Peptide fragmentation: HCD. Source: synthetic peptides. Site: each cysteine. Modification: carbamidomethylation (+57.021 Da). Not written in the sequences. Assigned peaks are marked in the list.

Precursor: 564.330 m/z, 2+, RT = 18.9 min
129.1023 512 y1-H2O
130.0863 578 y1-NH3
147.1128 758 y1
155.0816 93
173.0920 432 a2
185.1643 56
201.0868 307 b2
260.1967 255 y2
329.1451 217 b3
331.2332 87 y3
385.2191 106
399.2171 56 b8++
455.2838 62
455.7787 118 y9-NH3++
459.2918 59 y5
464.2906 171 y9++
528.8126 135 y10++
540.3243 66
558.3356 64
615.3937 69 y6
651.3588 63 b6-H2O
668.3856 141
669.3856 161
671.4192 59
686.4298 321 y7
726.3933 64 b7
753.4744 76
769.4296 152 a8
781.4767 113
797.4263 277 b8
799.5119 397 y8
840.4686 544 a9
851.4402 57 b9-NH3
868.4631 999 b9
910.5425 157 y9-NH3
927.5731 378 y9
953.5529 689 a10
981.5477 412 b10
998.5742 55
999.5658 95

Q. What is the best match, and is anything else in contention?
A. AEQLARGAALK, confident, 99%

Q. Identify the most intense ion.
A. It is b9 at m/z 868.4631: the first 9 residues (AEQLARGAA), charge 1+.